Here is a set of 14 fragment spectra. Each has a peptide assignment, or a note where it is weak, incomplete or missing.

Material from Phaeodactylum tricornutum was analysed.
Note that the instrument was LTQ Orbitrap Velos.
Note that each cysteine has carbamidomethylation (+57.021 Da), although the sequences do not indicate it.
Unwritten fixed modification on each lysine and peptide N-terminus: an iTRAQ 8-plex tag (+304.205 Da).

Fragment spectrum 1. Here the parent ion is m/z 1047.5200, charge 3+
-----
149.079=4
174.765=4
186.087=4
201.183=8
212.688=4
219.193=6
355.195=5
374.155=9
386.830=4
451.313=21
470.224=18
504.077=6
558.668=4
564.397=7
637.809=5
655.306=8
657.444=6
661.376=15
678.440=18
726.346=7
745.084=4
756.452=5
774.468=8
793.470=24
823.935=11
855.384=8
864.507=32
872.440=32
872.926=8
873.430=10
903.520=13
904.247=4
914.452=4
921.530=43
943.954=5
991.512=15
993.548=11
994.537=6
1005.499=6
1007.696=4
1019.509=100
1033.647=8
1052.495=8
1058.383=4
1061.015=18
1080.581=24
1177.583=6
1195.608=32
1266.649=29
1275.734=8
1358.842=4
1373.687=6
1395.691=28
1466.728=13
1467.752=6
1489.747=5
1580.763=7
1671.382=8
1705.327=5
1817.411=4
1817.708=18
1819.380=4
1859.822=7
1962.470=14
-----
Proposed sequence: unidentified

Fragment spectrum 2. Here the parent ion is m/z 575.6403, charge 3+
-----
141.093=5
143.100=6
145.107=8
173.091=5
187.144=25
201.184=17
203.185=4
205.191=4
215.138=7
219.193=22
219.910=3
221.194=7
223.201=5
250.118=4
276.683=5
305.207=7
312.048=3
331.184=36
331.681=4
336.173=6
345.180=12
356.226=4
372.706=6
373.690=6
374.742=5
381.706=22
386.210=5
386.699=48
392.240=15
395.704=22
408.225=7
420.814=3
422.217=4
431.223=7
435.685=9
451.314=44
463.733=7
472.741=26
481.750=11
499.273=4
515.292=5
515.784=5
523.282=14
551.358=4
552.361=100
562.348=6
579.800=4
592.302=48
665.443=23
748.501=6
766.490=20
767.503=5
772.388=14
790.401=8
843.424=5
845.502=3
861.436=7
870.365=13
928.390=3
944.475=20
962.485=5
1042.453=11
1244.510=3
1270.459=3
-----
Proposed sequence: SMS(+79.97)PTATLTK [0.99]
Mods: phosphorylation on S3 | Chemical formula: C57[13C]14H126N17[15N]2O25PS
Assigned peaks: y1 (451.314), y2 (552.361), y2^2+ (276.683), y3 (665.443), y4 (766.490), b1 (392.240), b2 (523.282), y4-H2O^2+ (374.742), b3-H3PO4 (592.302), b5-H3PO4 (790.401), b5-H2O (870.365), b6-H3PO4 (861.436), b7-H3PO4 (962.485), b7-H2O (1042.453), int. TA (173.091), int. TL-CO (187.144), int. TL (215.138), intact tag (305.207), y4 M+1 (767.503)

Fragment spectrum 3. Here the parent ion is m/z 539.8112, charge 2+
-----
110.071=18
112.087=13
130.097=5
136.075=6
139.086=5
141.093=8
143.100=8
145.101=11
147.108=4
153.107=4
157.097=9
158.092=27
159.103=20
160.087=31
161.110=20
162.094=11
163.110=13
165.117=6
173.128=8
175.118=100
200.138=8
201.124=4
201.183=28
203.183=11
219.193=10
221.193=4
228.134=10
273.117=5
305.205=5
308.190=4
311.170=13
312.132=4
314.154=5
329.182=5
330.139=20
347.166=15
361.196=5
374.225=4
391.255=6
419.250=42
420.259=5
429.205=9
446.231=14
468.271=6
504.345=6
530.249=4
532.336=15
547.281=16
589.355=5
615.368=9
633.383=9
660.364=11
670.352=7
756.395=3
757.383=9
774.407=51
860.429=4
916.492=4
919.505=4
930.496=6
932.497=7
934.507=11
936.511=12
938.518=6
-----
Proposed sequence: NLTVGDR [0.99]
Mods: only the fixed ones | Chemical formula: C38[13C]7H79N14[15N]O15
Assigned peaks: y1 (175.118), y3 (347.166), y4 (446.231), y5 (547.281), y6 (660.364), b1 (419.250), b2 (532.336), b3 (633.383), y1-NH3 (158.092), y2-NH3 (273.117), y3-NH3 (330.139), y4-NH3 (429.205), y5-NH3 (530.249), b3-H2O (615.368), a1 (391.255), a2 (504.345), int. VG (157.097), int. TV-CO (173.128), int. TV (201.124), imm(R-NH3) (112.087), intact tag (305.205), b1 M+1 (420.259)

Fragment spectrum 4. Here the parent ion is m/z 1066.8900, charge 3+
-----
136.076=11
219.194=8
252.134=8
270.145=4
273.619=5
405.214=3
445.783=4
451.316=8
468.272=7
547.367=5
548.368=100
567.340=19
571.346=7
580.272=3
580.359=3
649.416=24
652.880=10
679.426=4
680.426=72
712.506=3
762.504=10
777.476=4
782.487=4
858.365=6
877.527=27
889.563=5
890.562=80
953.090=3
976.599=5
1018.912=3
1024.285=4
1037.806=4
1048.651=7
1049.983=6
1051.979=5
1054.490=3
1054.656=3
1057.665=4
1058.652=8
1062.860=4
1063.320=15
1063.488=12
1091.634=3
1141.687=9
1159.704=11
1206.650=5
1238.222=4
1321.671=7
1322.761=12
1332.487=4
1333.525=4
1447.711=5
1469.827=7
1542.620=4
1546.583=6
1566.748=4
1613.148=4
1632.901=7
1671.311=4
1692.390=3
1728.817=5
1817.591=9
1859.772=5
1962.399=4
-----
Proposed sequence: YVIPIPATYFYDEDDDVDLTPK isolated at M+1 [0.99]
Mods: only the fixed ones | Chemical formula: C135[13C]14H221N29[15N]2O46
Assigned peaks: y1 (451.316), y2 (548.368), y3 (649.416), y4 (762.504), y5 (877.527), y6 (976.599), y7 (1091.634), y8 (1206.650), y9 (1321.671), y12 (1728.817), b1 (468.272), b2 (567.340), b3 (680.426), b4 (777.476), b5 (890.562), b7 (1058.652), b8 (1159.704), b9 (1322.761), b10 (1469.827), b11 (1632.901), b8-H2O (1141.687), int. PAT-H2O (252.134), int. PAT (270.145), int. PATYF (580.272), imm(Y) (136.076)

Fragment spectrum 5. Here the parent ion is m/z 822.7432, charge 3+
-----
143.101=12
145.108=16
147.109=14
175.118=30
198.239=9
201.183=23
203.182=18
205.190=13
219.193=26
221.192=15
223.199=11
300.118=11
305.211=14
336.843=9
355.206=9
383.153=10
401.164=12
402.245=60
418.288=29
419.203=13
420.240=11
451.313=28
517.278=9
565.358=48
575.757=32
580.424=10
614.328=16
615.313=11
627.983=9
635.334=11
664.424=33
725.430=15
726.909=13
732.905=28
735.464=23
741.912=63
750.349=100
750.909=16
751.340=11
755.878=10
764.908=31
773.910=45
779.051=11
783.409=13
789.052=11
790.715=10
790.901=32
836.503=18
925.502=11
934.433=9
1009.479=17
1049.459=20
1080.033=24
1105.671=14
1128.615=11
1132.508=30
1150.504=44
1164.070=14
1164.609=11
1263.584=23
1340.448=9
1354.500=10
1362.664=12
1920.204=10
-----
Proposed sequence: DNTDPSDTIVS(+79.97)TTAVNK [0.65]; or DNTDPSDTIVST(+79.97)TAVNK [0.30]
The fragments leave the site open.
Assigned peaks, taking the likeliest candidate: y1 (451.313), y2 (565.358), y3 (664.424), y4 (735.464), y5 (836.503), b1 (420.240), b3 (635.334), b4 (750.349), b6 (934.433), b7 (1049.459), b8 (1150.504), b9 (1263.584), b10 (1362.664), b8-H2O (1132.508), int. DPS (300.118), int. TDPS (401.164), intact tag (305.211), b4 M+1 (751.340)

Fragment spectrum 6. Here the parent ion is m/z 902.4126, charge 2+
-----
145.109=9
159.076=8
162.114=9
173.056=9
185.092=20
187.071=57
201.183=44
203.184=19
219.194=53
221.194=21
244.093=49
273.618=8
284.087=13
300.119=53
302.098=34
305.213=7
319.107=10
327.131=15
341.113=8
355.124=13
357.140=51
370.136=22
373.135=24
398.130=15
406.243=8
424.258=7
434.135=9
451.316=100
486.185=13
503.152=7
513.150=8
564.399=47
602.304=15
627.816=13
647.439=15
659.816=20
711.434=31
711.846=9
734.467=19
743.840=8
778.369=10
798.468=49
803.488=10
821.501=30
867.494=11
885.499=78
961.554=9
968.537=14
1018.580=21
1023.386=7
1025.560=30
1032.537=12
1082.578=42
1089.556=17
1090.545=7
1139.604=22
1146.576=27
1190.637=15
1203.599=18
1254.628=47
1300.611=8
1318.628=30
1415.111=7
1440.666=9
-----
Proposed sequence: THES(+79.97)S(+79.97)SM(+15.99)LK [0.50]; or T(+79.97)HES(+79.97)SSM(+15.99)LK [0.30]; or T(+79.97)HESS(+79.97)SM(+15.99)LK [0.10]; or THES(+79.97)SS(+79.97)M(+15.99)LK [0.05]
The fragments leave the site open.
Assigned peaks, taking the likeliest candidate: y1 (451.316), y2 (564.399), y3 (711.434), y4 (798.468), y3-CH4SO (647.439), y4-CH4SO (734.467), y5-H3PO4 (867.494), y8-H3PO4 (1300.611), intact tag (305.213)

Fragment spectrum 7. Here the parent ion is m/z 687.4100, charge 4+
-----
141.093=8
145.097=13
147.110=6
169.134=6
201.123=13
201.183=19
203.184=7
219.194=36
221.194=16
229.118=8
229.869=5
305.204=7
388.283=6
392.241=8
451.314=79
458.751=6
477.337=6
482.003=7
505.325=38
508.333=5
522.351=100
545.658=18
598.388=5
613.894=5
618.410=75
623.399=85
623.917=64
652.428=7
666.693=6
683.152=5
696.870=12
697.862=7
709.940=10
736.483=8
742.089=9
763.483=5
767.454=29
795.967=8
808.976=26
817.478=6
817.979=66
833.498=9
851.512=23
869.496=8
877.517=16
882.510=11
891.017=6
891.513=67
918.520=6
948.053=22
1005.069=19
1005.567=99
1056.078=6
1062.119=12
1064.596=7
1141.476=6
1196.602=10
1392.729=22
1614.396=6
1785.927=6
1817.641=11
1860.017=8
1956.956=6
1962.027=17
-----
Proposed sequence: SLLPVKGDDTFLDLTAK isolated at M+1 [0.99]
Mods: only the fixed ones | Chemical formula: C104[13C]21H209N28[15N]3O36
Assigned peaks: y1 (451.314), y2 (522.351), y3 (623.399), y4 (736.483), y5 (851.512), y14^2+ (1064.596), b1 (392.241), b2 (505.325), b3 (618.410), b6^2+ (623.917), b7^2+ (652.428), b8^2+ (709.940), b9^2+ (767.454), b10^2+ (817.979), b11^2+ (891.513), b12^2+ (948.053), b13^2+ (1005.567), b14^2+ (1062.119), y5-H2O (833.498), b10-H2O^2+ (808.976), b11-H2O^2+ (882.510), a2 (477.337), int. LD-CO (201.123), int. LD (229.118)

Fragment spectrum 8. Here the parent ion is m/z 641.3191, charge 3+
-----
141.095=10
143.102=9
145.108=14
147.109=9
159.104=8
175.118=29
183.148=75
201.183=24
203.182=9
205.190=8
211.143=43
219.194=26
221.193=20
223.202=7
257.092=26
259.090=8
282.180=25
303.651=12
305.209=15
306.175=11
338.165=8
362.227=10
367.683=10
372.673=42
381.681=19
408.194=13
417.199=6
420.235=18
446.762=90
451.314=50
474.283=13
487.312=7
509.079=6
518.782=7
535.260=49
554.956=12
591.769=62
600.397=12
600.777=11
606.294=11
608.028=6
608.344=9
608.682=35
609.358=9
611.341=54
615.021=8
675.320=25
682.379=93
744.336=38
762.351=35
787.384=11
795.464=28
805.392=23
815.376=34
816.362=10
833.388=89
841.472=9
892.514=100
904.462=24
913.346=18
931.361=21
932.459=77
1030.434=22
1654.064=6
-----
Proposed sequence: DDAS(+79.97)SAVPLACK [0.98]
Mods: phosphorylation on S4 | Chemical formula: C64[13C]14H133N20[15N]2O29PS
Assigned peaks: y1 (451.314), y2 (611.341), y2^2+ (306.175), y3 (682.379), y4 (795.464), y5 (892.514), y5^2+ (446.762), b1 (420.235), b2 (535.260), b3 (606.294), b6 (931.361), b7 (1030.434), b4-H3PO4 (675.320), b5-H3PO4 (762.351), b6-H3PO4 (833.388), b6-H2O (913.346), b7-H3PO4 (932.459), int. PL-CO (183.148), int. PL (211.143), int. PLA (282.180), intact tag (305.209)

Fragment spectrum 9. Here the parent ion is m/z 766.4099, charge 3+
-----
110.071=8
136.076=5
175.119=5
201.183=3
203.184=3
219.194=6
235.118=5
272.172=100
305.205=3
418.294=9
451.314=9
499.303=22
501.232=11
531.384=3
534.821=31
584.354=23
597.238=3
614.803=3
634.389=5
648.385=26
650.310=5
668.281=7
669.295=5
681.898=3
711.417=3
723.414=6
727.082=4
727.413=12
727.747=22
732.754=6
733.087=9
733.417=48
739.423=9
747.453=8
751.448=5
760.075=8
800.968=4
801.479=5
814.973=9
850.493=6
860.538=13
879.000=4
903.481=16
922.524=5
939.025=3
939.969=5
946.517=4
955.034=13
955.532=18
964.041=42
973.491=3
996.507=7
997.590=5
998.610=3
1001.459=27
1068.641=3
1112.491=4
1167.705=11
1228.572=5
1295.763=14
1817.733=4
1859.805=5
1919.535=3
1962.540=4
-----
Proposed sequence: LLSELHAVQPHVAGST(+79.97)PR isolated at M+1 [0.95]
Mods: phosphorylation on T16 | Chemical formula: C91[13C]7H163N29[15N]O31P
Assigned peaks: y1 (175.119), y2 (272.172), y5 (597.238), y6 (668.281), y9 (1001.459), y9^2+ (501.232), y11 (1228.572), y11^2+ (614.803), y12^2+ (650.310), y17^2+ (939.969), b1 (418.294), b2 (531.384), b4 (747.453), b5 (860.538), b6 (997.590), b6^2+ (499.303), b7 (1068.641), b7^2+ (534.821), b8 (1167.705), b8^2+ (584.354), b9 (1295.763), b9^2+ (648.385), b12^2+ (814.973), b13^2+ (850.493), b14^2+ (879.000), b15^2+ (922.524), y9-H3PO4 (903.481), y10-NH3 (1112.491), b16-H3PO4^2+ (964.041), precursor-H3PO4^3+ (733.417), precursor-H2O^3+ (760.075), int. PH (235.118), imm(H) (110.071), y6 M+1 (669.295), b6 M+1 (998.610)

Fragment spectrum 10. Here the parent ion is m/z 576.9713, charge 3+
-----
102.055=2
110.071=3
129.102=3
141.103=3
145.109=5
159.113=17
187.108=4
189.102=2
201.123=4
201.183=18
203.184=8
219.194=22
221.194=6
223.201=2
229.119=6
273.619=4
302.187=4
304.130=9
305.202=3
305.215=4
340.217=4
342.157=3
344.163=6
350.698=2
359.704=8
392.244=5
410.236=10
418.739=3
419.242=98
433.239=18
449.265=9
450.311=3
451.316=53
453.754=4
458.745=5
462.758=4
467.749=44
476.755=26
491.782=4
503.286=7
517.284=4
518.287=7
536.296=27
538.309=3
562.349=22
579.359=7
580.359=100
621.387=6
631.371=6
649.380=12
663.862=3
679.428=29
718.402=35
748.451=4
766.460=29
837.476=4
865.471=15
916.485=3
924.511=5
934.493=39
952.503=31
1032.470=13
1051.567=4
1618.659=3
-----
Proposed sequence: SGSIS(+79.97)FSVEK [0.99]
Mods: phosphorylation on S5 | Chemical formula: C59[13C]14H122N17[15N]2O26P
Assigned peaks: y1 (451.316), y2 (580.359), y3 (679.428), y3^2+ (340.217), y4 (766.460), b1 (392.244), b2 (449.265), b3 (536.296), b4 (649.380), y2-H2O (562.349), y4-H2O (748.451), y6-H3PO4^2+ (491.782), b3-H2O (518.287), b4-H2O (631.371), b5-H3PO4 (718.402), b6-H3PO4 (865.471), b7-H3PO4 (952.503), b7-H2O (1032.470), b8-H3PO4 (1051.567), a4 (621.387), int. SV-CO (159.113), int. SV (187.108), int. SI (201.123), int. VE (229.119), imm(E) (102.055), intact tag (305.215)

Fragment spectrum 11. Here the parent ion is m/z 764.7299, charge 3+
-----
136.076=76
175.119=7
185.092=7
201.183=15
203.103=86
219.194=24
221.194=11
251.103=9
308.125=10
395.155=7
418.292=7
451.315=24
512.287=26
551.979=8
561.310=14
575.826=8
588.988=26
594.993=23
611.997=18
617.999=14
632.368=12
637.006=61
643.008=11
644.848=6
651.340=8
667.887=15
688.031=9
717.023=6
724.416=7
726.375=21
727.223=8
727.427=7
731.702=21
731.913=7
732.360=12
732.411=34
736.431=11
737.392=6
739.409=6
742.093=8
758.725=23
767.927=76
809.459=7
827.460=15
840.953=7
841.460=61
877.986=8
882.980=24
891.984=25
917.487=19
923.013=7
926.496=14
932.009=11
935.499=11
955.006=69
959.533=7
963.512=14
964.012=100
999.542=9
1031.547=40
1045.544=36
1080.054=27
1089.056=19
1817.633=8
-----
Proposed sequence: KM(+15.99)HEIAEAFTSGYSP [0.99]
Mods: oxidation on M2 | Chemical formula: C88[13C]14H158N24[15N]2O31S
Assigned peaks: y2 (203.103), b4^2+ (575.826), b5^2+ (632.368), b6^2+ (667.887), b7^2+ (732.411), b8^2+ (767.927), b9^2+ (841.460), b10^2+ (891.984), b11^2+ (935.499), b12^2+ (964.012), b13^2+ (1045.544), b14^2+ (1089.056), y2-H2O (185.092), b10-H2O^2+ (882.980), b11-H2O^2+ (926.496), b12-H2O^2+ (955.006), b14-H2O^2+ (1080.054), precursor-H2O^3+ (758.725), int. YS (251.103), int. SGY (308.125), int. SGYS (395.155), imm(Y) (136.076)

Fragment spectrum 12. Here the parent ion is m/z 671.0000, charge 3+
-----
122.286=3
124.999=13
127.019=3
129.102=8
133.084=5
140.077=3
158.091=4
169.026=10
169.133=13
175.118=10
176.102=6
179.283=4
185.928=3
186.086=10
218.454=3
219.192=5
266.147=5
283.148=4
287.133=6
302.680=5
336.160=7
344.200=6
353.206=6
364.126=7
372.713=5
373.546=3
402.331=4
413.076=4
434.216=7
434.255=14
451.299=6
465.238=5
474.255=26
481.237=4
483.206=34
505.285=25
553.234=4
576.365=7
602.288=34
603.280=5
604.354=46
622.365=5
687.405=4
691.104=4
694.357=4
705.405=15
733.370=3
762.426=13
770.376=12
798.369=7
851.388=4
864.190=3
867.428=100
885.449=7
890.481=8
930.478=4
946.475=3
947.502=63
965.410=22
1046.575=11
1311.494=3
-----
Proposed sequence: unassigned

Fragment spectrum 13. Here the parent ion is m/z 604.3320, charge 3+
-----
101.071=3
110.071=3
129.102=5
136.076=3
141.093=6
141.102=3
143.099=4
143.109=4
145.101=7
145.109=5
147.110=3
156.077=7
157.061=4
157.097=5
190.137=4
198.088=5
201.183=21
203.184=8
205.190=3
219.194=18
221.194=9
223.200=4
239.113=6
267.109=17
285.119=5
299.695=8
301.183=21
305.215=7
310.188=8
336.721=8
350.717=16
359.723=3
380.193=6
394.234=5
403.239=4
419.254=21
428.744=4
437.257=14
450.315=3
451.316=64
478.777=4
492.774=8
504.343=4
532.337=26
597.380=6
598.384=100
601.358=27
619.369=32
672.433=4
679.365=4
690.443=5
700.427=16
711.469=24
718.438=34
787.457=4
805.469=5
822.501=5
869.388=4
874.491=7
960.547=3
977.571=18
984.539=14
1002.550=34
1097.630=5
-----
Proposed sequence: NISVSS(+79.97)QLFK [0.85]; or NISVS(+79.97)SQLFK [0.15]
The fragments leave the site open.
Mods: phosphorylation on S6 | Chemical formula: C64[13C]14H132N19[15N]2O25P
Assigned peaks, taking the likeliest candidate: y1 (451.316), y2 (598.384), y2^2+ (299.695), y3 (711.469), b1 (419.254), b2 (532.337), b3 (619.369), b4 (718.438), b5 (805.469), y4-NH3 (822.501), b3-H2O (601.358), b4-H2O (700.427), b5-H2O (787.457), b6-H3PO4 (874.491), b7-H3PO4 (1002.550), a2 (504.343), a4 (690.443), imm(Q) (101.071), intact tag (305.215)

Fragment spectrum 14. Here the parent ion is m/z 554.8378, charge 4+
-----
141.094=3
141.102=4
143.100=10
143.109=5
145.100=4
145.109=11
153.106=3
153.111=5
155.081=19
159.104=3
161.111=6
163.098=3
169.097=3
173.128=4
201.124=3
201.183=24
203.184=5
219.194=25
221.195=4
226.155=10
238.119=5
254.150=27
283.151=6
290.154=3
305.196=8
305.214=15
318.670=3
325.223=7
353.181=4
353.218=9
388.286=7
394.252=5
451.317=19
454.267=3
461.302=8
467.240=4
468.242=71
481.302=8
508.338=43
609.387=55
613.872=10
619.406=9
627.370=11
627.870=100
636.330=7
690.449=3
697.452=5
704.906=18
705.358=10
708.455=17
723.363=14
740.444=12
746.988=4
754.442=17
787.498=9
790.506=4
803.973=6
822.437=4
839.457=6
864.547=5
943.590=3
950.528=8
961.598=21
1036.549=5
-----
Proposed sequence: M(+15.99)P(+15.99)ASVKPGVVTGK isolated at M+1 [0.99]
Mods: oxidation on M1 and oxidation on P2 | Chemical formula: C77[13C]21H171N24[15N]3O27S
Assigned peaks: y1 (451.317), y2 (508.338), y3 (609.387), y3^2+ (305.196), y4 (708.455), y6 (864.547), y7 (961.598), y7^2+ (481.302), y8^2+ (697.452), y9^2+ (746.988), y10^2+ (790.506), b3 (636.330), b4 (723.363), b5 (822.437), b6^2+ (627.870), b8^2+ (704.906), b9^2+ (754.442), b10^2+ (803.973), y4-H2O (690.449), y7-H2O (943.590), b4-H2O (705.358), int. PG (155.081), int. VT-CO (173.128), int. VT (201.124), int. PGV (254.150), int. PGVV (353.218), int. PGVVT (454.267), int. SVK (619.406), intact tag (305.214)